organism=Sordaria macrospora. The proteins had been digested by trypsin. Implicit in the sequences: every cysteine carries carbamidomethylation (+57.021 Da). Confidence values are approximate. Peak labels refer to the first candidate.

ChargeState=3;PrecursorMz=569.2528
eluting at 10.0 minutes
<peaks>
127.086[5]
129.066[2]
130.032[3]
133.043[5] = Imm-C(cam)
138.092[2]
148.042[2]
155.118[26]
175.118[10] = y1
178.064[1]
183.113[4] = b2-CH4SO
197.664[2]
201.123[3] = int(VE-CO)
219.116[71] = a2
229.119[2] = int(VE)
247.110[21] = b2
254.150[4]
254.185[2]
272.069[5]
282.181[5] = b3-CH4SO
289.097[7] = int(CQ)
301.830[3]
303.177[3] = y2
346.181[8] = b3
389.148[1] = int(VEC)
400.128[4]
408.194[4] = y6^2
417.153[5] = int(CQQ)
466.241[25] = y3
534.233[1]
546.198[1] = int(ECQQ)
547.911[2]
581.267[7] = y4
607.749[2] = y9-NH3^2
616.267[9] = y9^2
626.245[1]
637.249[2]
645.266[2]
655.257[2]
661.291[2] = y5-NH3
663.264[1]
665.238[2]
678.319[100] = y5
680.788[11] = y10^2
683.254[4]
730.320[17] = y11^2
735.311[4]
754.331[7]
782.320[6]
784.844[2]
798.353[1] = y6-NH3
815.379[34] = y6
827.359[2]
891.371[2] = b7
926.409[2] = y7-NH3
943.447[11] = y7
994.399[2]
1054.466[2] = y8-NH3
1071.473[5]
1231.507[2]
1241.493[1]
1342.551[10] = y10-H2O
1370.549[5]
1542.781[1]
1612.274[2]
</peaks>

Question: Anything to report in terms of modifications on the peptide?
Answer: Yes. Reportable: oxidation on M1.

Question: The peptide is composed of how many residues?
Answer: Peptide length = 13 residues.

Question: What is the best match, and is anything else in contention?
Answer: M[+15.9949]VVECQQHPDYQR (confident, 99%)